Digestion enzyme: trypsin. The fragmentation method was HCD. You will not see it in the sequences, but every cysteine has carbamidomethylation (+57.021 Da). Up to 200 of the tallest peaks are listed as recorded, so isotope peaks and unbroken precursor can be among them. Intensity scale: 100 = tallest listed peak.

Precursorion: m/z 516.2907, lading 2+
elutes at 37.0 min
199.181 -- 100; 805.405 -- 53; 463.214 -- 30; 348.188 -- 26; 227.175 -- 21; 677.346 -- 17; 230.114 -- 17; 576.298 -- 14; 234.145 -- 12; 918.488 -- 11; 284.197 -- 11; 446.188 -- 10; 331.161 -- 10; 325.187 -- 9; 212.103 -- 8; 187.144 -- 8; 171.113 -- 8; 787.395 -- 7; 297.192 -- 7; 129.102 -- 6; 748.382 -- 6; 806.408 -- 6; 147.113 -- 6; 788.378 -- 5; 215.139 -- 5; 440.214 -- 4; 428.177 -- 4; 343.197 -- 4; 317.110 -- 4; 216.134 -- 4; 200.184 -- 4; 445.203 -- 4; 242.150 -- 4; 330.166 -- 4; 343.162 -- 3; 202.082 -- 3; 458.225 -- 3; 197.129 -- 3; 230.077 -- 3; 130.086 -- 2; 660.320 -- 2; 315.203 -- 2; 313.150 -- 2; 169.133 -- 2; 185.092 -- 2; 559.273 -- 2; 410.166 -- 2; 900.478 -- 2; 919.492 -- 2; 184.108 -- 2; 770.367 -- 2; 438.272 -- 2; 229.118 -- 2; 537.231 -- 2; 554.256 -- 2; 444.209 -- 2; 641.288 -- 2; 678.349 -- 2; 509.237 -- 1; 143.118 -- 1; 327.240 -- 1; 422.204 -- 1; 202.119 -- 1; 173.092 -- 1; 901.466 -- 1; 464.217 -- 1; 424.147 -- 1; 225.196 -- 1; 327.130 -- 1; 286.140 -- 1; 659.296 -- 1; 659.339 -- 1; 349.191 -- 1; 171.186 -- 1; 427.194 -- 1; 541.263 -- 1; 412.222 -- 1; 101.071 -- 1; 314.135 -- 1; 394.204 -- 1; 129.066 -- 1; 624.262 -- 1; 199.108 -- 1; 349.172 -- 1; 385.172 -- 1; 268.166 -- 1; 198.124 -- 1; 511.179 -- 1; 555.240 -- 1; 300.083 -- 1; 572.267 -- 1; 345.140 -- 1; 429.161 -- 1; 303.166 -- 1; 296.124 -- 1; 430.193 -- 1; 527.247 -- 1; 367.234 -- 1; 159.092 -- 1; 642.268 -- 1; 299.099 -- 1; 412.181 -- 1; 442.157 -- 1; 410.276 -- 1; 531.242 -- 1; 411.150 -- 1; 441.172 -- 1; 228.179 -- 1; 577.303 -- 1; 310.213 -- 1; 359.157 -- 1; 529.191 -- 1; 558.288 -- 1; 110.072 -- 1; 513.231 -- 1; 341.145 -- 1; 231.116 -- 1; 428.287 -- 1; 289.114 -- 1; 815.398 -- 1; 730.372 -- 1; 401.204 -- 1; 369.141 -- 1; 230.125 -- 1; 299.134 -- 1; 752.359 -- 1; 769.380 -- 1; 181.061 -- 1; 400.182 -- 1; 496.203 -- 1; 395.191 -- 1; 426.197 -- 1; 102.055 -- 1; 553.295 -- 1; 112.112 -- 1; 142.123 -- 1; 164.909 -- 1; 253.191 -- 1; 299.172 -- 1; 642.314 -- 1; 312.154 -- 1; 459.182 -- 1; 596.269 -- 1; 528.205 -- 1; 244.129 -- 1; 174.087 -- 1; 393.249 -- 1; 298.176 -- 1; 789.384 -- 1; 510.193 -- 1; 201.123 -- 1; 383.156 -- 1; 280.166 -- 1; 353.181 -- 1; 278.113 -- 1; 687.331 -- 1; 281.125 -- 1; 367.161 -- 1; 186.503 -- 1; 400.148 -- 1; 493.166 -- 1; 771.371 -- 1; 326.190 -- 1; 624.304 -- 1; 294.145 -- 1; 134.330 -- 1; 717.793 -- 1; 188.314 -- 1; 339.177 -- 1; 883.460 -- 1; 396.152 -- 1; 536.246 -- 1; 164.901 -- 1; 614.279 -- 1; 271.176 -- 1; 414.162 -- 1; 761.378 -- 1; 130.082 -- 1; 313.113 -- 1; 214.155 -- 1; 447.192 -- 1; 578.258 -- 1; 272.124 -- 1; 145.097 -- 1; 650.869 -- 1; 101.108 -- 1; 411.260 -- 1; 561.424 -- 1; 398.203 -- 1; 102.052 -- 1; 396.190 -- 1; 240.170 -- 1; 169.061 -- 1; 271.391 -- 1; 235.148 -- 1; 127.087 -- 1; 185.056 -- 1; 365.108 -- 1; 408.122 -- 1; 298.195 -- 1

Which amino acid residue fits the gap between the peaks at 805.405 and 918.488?
It works out to 113.083, which fits leucine or isoleucine (L/I) (residue mass 113.084).

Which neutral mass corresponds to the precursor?
By the relation M = (m/z − 1.00728) × 2, M is 1030.567 Da.

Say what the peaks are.
y1 +K 147.113, y2 +S 234.145, y3 +N 348.188, y4 +D 463.214, y5 +I 576.298, y6 +T 677.346, y6^2+ 339.177, y7 +A 748.382, y8 +G 805.405, y9 +L 918.488, b2 +IL 227.175, b3 +G 284.197, y1-H2O 129.102, y1-NH3 130.086, y2-H2O 216.134, y3-NH3 331.161, y4-H2O 445.203, y4-NH3 446.188, y5-H2O 558.288, y5-NH3 559.273, y6-H2O 659.339, y6-NH3 660.320, y7-H2O 730.372, y8-H2O 787.395, y8-NH3 788.378, y8-H2O^2+ 394.204, y9-H2O 900.478, y9-NH3 901.466, b5-H2O 438.272, a2 199.181, internal GA-CO 101.071, internal GA 129.066, internal LG-CO 143.118, internal AT-CO 145.097, internal LG 171.113, internal AT 173.092, internal NS-CO 174.087, internal TI-CO 187.144, internal TI-H2O 197.129, internal ID-CO 201.123, internal NS 202.082, internal GAT-H2O 212.103, internal TI 215.139, internal ID 229.118, internal DN 230.077, internal GAT 230.114, internal LGA 242.150, internal DNS-H2O 299.099, internal TID-H2O 312.154, internal DNS 317.110, internal TID 330.166, internal IDN 343.162, internal LGAT 343.197, internal ATID 401.204, internal IDNS 430.193, internal TIDN 444.209, imm. K 101.108, a2 isotope 200.184, b2 isotope 228.179, internal GAT isotope 231.116, y2 isotope 235.148, y3 isotope 349.191, y4-NH3 isotope 447.192, y4 isotope 464.217, y5 isotope 577.303, y6 isotope 678.349, y8-NH3 isotope 789.384, y8 isotope 806.408, y9 isotope 919.492

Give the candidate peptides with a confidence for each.
ILGATIDNSK
Conf.: 99%
Next best: n/a

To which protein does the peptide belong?
Keratin, type I cytoskeletal 19 (Krt19, P19001), residues 144 to 153.

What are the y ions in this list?
y1, y2, y3, y4, y5, y6, y7, y8 and y9.

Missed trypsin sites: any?
None present.

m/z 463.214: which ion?
m/z 463.214 = y4; the last 4 residues (DNSK), charge 1+.